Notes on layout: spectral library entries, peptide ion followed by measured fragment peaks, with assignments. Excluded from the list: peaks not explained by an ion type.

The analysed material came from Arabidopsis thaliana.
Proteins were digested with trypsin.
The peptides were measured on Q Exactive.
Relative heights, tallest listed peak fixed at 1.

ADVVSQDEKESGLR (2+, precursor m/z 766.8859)
[175.120, 0.10] (y(1))
[187.072, 0.10] (b(2))
[187.108, 0.05] (internal VS)
[216.099, 0.05] (internal SQ)
[258.146, 0.13] (a(3))
[286.141, 0.78] (b(3))
[345.226, 0.04] (y(3))
[355.164, 0.04] (internal DEK-H2O)
[357.215, 0.08] (a(4))
[373.175, 0.04] (internal DEK)
[385.210, 0.10] (b(4))
[432.259, 0.19] (y(4))
[522.757, 0.06] (y(9)-NH3(2+))
[531.269, 0.04] (y(9)(2+))
[561.304, 0.14] (y(5))
[574.784, 0.42] (y(10)(2+))
[624.316, 0.24] (y(11)(2+))
[673.853, 0.18] (y(12)(2+))
[689.397, 0.15] (y(6))
[731.362, 0.05] (y(13)(2+))
[757.883, 0.05] (p-H2O(2+))
[758.381, 0.06] (p-H2O(2+) iso1)
[818.441, 0.23] (y(7))
[933.468, 0.34] (y(8))
[1043.515, 0.03] (y(9)-H2O)
[1044.507, 0.07] (y(9)-NH3)
[1061.527, 0.21] (y(9))
[1130.551, 0.07] (y(10)-H2O)
[1131.532, 0.11] (y(10)-NH3)
[1148.561, 1.00] (y(10))
[1247.628, 0.24] (y(11))
Confidence in the match: confident, 99%

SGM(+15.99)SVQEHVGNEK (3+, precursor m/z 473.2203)
[129.103, 1.00] (y(1)-H2O)
[130.087, 0.35] (y(1)-NH3)
[145.062, 0.43] (b(2))
[147.114, 0.62] (y(1))
[159.114, 0.47] (internal SV-CO)
[187.108, 0.18] (internal SV)
[258.146, 0.15] (y(2)-H2O)
[276.158, 0.16] (y(2))
[292.096, 0.15] (b(3))
[342.178, 0.14] (y(6)(2+))
[447.222, 0.59] (y(4))
[461.724, 0.20] (y(8)-H2O(2+))
[462.219, 0.47] (y(8)-NH3(2+))
[520.273, 0.33] (y(9)(2+))
[546.291, 0.52] (y(5))
[554.773, 0.20] (y(10)-H2O(2+))
[563.780, 0.47] (y(10)(2+))
[683.355, 0.41] (y(6))
[812.396, 0.32] (y(7))
[923.432, 0.26] (y(8)-NH3)
[940.456, 0.33] (y(8))
Confidence in the match: confident, 99%

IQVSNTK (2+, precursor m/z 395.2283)
[129.103, 0.28] (y(1)-H2O)
[147.114, 0.14] (y(1))
[216.098, 0.06] (internal NT)
[225.124, 0.20] (y(4)(2+))
[228.136, 0.05] (internal QV)
[230.150, 0.05] (y(2)-H2O)
[242.151, 0.22] (b(2))
[248.161, 0.27] (y(2))
[303.129, 0.05] (internal SNT)
[329.682, 0.20] (y(6)-H2O(2+))
[345.179, 0.06] (y(3)-NH3)
[362.204, 0.18] (y(3))
[402.200, 0.06] (internal VSNT)
[431.222, 0.04] (y(4)-H2O)
[432.213, 0.05] (y(4)-NH3)
[449.236, 0.54] (y(4))
[530.294, 0.05] (y(5)-H2O)
[548.307, 1.00] (y(5))
[658.348, 0.18] (y(6)-H2O)
[659.340, 0.60] (y(6)-NH3)
[676.369, 0.29] (y(6))
Confidence in the match: confident, 99%

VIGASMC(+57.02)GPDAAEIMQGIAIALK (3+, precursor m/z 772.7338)
[129.103, 0.19] (y(1)-H2O)
[130.087, 0.19] (y(1)-NH3)
[147.114, 0.32] (y(1))
[185.166, 0.40] (a(2))
[201.088, 0.16] (internal AE)
[213.088, 0.11] (internal PD)
[213.161, 0.21] (b(2))
[242.151, 0.15] (internal IGA)
[256.166, 0.10] (internal AIA)
[260.108, 0.16] (internal MQ)
[260.198, 0.20] (y(2))
[270.110, 0.12] (internal GPD)
[270.183, 0.14] (b(3))
[331.235, 0.52] (y(3))
[430.141, 0.15] (internal C(+57.02)GPD)
[444.320, 0.25] (y(4))
[515.359, 0.35] (y(5))
[628.444, 0.17] (y(6))
[685.467, 1.00] (y(7))
[796.501, 0.38] (y(8)-NH3)
[813.526, 0.53] (y(8))
[944.566, 0.82] (y(9))
[988.425, 0.24] (b(10))
[1057.651, 0.26] (y(10))
[1059.455, 0.22] (b(11))
[1130.502, 0.18] (b(12))
[1186.698, 0.16] (y(11))
[1241.533, 0.11] (b(13)-H2O)
[1259.538, 0.36] (b(13))
Confidence in the match: confident, 99%